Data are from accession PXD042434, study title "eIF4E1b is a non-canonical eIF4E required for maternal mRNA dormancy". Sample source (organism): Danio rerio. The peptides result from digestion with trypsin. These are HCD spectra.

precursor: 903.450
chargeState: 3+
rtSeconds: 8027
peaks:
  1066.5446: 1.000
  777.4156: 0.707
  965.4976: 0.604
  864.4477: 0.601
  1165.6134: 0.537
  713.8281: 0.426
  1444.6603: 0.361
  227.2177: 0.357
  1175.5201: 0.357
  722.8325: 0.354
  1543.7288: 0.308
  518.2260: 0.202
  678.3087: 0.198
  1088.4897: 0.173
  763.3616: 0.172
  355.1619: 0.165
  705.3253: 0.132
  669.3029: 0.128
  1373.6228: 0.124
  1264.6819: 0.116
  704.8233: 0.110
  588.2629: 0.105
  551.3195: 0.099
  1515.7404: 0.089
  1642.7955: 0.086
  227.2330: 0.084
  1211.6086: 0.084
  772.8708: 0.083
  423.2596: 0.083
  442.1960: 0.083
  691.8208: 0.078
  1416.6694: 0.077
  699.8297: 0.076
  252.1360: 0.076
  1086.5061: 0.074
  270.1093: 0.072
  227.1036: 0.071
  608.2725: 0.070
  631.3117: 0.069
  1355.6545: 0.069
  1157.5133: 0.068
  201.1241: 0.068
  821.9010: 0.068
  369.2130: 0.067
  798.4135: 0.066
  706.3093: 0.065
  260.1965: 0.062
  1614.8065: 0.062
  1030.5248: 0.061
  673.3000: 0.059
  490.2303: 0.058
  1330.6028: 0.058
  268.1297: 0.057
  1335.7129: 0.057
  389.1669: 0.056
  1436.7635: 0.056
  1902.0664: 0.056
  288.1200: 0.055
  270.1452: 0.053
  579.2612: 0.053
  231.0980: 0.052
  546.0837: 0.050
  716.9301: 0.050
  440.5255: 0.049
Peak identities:
| m/z | ion |
|---|---|
| 1066.5446 | y9 |
| 777.4156 | y6 |
| 965.4976 | y8 |
| 864.4477 | y7 |
| 1165.6134 | y10 |
| 713.8281 | b14-18^2+ |
| 1444.6603 | b14 |
| 1175.5201 | b11 |
| 722.8325 | b14^2+ |
| 1543.7288 | b15 |
| 518.2260 | int(PEQY) |
| 678.3087 | b13-18^2+ |
| 1088.4897 | b10 |
| 763.3616 | b15-18^2+ |
| 355.1619 | int(PEQ) |
| 1373.6228 | b13 |
| 1264.6819 | y11 |
| 588.2629 | b11^2+ |
| 551.3195 | y4 |
| 1515.7404 | a15 |
| 1642.7955 | b16 |
| 423.2596 | y3 |
| 442.1960 | int(SPEQ) |
| 1416.6694 | a14 |
| 252.1360 | int(PTA-18) |
| 270.1093 | b3-18 |
| 227.1036 | int(PE) |
| 631.3117 | int(PEQYI) |
| 1157.5133 | b11-18 |
| 201.1241 | int(VT) |
| 821.9010 | b16^2+ |
| 369.2130 | int(PTAV) |
| 260.1965 | y2 |
| 1614.8065 | a16 |
| 1335.7129 | y12 |
| 389.1669 | b4 |
| 1436.7635 | y13 |
| 288.1200 | b3 |
| 270.1452 | int(PTA) |
| 579.2612 | b11-18^2+ |
| 231.0980 | int(TE) |
Potential peptides: {"GTETEEVRADSPTAVVTTSPEQYIK": "almost certain, 99%"}
Mods: none
Explained intensity: 80%
Backbone bonds with an ion: 15 of 24
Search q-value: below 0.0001